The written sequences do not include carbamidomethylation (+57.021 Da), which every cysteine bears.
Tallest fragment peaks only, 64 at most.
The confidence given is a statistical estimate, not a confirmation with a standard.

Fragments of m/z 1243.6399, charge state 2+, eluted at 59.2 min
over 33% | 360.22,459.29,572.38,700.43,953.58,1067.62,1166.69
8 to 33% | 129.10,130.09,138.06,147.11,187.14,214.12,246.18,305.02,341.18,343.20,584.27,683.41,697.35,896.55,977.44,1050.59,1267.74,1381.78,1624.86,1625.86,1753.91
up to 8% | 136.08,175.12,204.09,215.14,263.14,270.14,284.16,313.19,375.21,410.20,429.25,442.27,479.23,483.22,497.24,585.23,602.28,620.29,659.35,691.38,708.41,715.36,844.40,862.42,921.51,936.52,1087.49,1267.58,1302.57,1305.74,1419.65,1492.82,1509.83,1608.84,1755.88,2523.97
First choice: TLSGSSSLEDQNTVNGPVQIVNVK
Certainty: high, 99%
Chemical formula: C104H176N30O40; Calculated mass: 2485.2660 Da; Error: -0.3 ppm; Share of listed intensity explained: 80%; Bonds covered: 17 of 23; Protein: Serine/threonine-protein kinase SMG1 (SMG1, Q96Q15); Measured neutral mass: 2485.265 Da
Peaks accounted for:
y1: 147.11
y2: 246.18
y3: 360.22
y4: 459.29
y5: 572.38
y6: 700.43
y8: 896.55
y9: 953.58
y10: 1067.62
y11: 1166.69
y12: 1267.74
y13: 1381.78
y14: 1509.83
y15: 1624.86
y16: 1753.91
b2: 215.14
b7: 620.29
b9: 862.42
b10: 977.44
b14: 1419.65
y1-H2O: 129.10
y1-NH3: 130.09
y3-NH3: 343.20
y4-NH3: 442.27
y6-NH3: 683.41
y10-NH3: 1050.59
y14-NH3: 1492.82
b3-H2O: 284.16
b4-H2O: 341.18
b7-H2O: 602.28
b8-H2O: 715.36
b9-H2O: 844.40
b11-H2O: 1087.49
b13-H2O: 1302.57
a2: 187.14
int(VN): 214.12
int(VNV): 313.19
y15 M+1: 1625.86

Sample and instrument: The sample was prepared from Homo sapiens. Experimental condition: material: kidney tissue; method: LC-MS/MS, Q Exactive HF. The protein sample was treated with trypsin for digestion. The fragments were produced by HCD.